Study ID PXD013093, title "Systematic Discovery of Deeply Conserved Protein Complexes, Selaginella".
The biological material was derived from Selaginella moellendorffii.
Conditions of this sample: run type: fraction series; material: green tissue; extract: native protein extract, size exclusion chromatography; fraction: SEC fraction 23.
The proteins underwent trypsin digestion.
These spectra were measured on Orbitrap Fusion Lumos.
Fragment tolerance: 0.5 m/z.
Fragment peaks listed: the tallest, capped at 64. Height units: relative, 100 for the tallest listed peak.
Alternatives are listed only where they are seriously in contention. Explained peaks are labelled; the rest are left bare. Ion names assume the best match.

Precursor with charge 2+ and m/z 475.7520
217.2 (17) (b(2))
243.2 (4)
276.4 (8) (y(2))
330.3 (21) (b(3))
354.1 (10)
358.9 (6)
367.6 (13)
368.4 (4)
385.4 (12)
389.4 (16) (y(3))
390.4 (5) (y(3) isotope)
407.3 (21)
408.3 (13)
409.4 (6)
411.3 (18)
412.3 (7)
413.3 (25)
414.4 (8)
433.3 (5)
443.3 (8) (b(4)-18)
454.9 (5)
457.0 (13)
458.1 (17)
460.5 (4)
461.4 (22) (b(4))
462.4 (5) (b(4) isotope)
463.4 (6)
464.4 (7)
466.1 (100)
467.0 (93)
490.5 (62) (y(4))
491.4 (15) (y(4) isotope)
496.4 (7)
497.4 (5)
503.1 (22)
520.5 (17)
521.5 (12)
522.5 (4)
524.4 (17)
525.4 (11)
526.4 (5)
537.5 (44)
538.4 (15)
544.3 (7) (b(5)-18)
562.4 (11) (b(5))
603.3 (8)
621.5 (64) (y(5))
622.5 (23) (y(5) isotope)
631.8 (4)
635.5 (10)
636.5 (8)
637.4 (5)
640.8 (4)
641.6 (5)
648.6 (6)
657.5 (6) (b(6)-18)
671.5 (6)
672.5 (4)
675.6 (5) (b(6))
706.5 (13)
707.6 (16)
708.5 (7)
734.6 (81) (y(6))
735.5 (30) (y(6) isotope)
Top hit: TDLMTITR (80%) or TDLMTLTR (20%)
The I/L forms fit the peaks equally well.